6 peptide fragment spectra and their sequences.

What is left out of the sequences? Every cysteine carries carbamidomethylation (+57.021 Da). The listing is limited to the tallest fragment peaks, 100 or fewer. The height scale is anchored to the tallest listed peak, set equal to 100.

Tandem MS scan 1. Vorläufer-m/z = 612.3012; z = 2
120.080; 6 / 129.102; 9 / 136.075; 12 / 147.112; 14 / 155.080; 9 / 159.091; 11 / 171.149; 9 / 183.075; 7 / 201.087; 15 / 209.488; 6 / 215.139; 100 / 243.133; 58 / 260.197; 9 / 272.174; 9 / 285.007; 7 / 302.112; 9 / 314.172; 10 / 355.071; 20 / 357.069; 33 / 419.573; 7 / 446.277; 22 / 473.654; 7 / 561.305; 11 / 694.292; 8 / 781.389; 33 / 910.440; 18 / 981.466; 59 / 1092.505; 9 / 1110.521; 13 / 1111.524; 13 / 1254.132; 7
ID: LEAEGYDWIK 0.99
Error: +0.7 ppm
Residues the ladder does not order: G5-Y6
Ion assignments:
  129.102 y1-H2O
  136.075 immonium Y
  147.112 y1
  159.091 immonium W
  183.075 internal-EA-H2O
  201.087 internal-EA
  215.139 a2
  243.133 b2
  260.197 y2
  302.112 internal-DW
  314.172 b3
  446.277 y3
  561.305 y4
  781.389 y6
  910.440 y7
  981.466 y8
  1092.505 y9-H2O
  1110.521 y9
  1111.524 y9 iso1

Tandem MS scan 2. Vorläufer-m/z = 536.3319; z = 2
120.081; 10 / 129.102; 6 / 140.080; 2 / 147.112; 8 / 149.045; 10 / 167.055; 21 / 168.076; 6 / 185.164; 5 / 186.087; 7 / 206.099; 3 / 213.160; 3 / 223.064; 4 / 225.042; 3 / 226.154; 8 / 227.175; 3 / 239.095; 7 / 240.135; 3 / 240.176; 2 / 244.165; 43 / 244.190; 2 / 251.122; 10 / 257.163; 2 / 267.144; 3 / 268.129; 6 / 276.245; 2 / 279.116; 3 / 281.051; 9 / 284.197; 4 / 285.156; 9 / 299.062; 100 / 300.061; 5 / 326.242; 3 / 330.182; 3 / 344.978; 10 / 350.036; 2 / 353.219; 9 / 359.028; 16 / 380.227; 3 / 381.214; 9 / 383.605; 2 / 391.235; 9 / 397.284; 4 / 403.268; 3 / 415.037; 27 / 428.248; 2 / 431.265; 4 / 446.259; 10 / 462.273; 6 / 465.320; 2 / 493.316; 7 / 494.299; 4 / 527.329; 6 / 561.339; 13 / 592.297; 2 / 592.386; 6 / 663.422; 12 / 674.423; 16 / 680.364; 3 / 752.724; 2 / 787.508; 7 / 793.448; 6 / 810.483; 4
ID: QGVILVAFPK 0.99
Error: +0.4 ppm
Residues the ladder does not order: Q1-G2
Ion assignments:
  120.081 immonium F
  129.102 y1-H2O
  147.112 y1
  168.076 b2-H2O
  186.087 b2
  226.154 y2-H2O
  244.165 y2
  257.163 a3
  267.144 b3-H2O
  268.129 b3-NH3
  284.197 internal-LVA
  285.156 b3
  326.242 internal-VIL
  380.227 b4-H2O
  381.214 b4-NH3
  391.235 y3
  431.265 internal-LVAF
  462.273 y4
  493.316 b5-H2O
  494.299 b5-NH3
  527.329 parent-H2O²⁺
  561.339 y5
  592.386 b6-H2O
  663.422 b7-H2O
  674.423 y6
  787.508 y7
  810.483 b8-H2O

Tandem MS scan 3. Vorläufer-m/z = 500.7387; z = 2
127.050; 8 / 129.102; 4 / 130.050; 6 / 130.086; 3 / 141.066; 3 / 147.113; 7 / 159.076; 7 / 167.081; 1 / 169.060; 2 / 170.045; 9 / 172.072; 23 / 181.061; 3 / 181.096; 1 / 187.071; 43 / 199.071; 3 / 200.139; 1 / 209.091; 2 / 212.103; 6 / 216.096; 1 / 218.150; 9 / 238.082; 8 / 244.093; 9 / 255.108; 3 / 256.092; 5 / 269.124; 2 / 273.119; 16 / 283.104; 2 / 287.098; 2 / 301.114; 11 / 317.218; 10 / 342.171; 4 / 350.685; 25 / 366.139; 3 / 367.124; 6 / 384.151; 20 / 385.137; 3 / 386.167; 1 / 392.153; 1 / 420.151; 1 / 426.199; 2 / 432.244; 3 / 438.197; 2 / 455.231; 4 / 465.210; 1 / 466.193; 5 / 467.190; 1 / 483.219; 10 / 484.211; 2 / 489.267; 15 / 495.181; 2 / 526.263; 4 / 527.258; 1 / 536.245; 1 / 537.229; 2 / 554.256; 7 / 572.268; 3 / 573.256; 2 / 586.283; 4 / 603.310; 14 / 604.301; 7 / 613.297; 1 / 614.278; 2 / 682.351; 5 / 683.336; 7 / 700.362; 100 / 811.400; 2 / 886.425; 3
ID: GGGEPNGDVAK 0.99
Error: +0.7 ppm
Residues the ladder does not order: none
Ion assignments:
  129.102 y1-H2O
  130.086 y1-NH3
  147.113 y1
  159.076 internal-GE-CO
  169.060 internal-GE-H2O
  172.072 b3
  187.071 internal-GE
  200.139 y2-H2O
  212.103 internal-PN
  218.150 y2
  244.093 internal-GGE
  269.124 internal-PNG
  273.119 a4
  283.104 b4-H2O
  287.098 internal-NGD
  301.114 b4
  317.218 y3
  342.171 y7-NH3²⁺
  350.685 y7²⁺
  384.151 internal-PNGD
  386.167 internal-NGDV
  432.244 y4
  483.219 internal-PNGDV
  489.267 y5
  495.181 b6-NH3
  554.256 internal-PNGDVA
  586.283 y6-NH3
  603.310 y6
  682.351 y7-H2O
  683.336 y7-NH3
  700.362 y7
  811.400 y8-H2O
  886.425 y9

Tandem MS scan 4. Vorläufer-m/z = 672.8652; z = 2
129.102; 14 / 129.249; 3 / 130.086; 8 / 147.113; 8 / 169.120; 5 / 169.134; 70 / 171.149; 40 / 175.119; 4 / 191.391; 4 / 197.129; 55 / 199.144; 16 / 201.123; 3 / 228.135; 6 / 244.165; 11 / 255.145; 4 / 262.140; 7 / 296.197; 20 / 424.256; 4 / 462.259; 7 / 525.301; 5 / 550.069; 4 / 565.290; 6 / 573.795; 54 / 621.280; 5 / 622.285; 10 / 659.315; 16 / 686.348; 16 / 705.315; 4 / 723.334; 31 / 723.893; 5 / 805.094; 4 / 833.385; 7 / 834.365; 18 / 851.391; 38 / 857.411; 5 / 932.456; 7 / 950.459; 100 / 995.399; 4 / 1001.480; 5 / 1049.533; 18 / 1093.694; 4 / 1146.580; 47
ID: VVPVVQTCSLDK 0.99
Error: +2.9 ppm
Residues the ladder does not order: S9-L10
Ion assignments:
  129.102 y1-H2O
  130.086 y1-NH3
  147.113 y1
  169.134 internal-VP-CO
  171.149 a2
  197.129 internal-VP
  199.144 b2
  201.123 internal-SL
  228.135 internal-VQ
  262.140 y2
  296.197 b3
  424.256 internal-PVVQ
  462.259 y4
  525.301 internal-PVVQT
  573.795 y10²⁺
  622.285 y5
  723.334 y6
  833.385 y7-H2O
  834.365 y7-NH3
  851.391 y7
  932.456 y8-H2O
  950.459 y8
  1049.533 y9
  1146.580 y10

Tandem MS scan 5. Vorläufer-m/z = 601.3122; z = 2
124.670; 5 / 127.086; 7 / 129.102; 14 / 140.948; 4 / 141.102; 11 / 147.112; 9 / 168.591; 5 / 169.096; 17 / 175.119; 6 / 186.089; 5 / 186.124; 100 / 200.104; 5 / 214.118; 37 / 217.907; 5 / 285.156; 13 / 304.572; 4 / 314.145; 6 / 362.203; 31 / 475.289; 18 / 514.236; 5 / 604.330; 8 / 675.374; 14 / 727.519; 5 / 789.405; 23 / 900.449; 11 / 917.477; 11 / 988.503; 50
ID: NVAQNAEISQK 0.99
Error: -0.0 ppm
Residues the ladder does not order: N1-V2, S9-Q10
Ion assignments:
  129.102 y1-H2O
  147.112 y1
  186.089 internal-NA
  186.124 a2
  200.104 internal-AQ
  214.118 b2
  285.156 b3
  314.145 internal-AQN
  362.203 y3
  475.289 y4
  604.330 y5
  675.374 y6
  789.405 y7
  900.449 y8-NH3
  917.477 y8
  988.503 y9

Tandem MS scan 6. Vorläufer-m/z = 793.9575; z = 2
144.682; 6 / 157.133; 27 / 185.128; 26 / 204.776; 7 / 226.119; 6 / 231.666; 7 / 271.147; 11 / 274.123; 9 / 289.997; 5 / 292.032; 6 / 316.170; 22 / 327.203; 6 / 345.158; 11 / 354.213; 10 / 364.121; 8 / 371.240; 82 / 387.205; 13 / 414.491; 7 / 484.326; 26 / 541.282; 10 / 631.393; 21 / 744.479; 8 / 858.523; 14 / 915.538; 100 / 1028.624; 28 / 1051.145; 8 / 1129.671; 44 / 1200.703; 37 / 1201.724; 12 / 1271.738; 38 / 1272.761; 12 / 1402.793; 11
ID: AIMAATLGNLFIPRV 0.99
Error: -0.6 ppm
Residues the ladder does not order: A1-I2, P13-V15
Ion assignments:
  157.133 a2
  185.128 b2
  274.123 internal-MAA
  316.170 b3
  354.213 y3-NH3
  371.240 y3
  387.205 b4
  484.326 y4
  541.282 b6-H2O
  631.393 y5
  744.479 y6
  858.523 y7
  915.538 y8
  1028.624 y9
  1129.671 y10
  1200.703 y11
  1271.738 y12
  1402.793 y13

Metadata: The protease here was trypsin. Peptides were fragmented with HCD and the spectra were recorded on Q Exactive HF.